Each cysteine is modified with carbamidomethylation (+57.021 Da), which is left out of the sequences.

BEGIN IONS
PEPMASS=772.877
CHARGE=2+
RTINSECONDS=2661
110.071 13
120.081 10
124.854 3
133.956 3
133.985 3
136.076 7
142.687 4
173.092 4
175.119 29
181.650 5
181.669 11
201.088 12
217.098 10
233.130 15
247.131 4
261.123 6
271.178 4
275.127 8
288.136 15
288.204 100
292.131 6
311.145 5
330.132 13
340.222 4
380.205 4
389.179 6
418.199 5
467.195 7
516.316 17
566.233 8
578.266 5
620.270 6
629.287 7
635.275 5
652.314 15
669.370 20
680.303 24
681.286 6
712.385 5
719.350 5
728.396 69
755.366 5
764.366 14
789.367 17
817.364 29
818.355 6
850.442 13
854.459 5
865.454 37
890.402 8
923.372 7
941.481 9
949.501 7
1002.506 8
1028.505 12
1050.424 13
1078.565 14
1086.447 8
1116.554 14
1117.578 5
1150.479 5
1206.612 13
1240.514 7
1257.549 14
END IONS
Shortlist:
1. AEEVNHHPDIDIR - 0.99
Formula: C65H101N21O23 | Matched intensity: 58% | Cleavages seen: 9 of 12 | Protein's organism: Mycobacterium tuberculosis | Neutral mass: 1543.739 Da
Peak labels: Imm-H 110.071 | a2 173.092 | y1 175.119 | b2 201.088 | internal HH-CO 247.131 | y2-NH3 271.178 | internal HH 275.127 | y2 288.204 | b3 330.132 | y4 516.316 | b11-H2O++ 620.270 | b11++ 629.287 | b6 680.303 | y6 728.396 | precursor-NH3++ 764.366 | a7 789.367 | b7 817.364 | y7 865.454 | y8 1002.506 | y9 1116.554 | b11-NH3 1240.514 | b11 1257.549

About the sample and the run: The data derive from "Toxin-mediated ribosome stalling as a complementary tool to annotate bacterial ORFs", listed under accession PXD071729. Sampled organism(s): Mycobacterium tuberculosis H37Rv. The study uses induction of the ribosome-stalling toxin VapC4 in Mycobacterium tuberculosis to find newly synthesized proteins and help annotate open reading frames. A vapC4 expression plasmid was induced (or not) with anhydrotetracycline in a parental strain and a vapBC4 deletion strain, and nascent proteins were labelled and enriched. The sample was digested using trypsin. Acquisition instrument: Orbitrap Eclipse.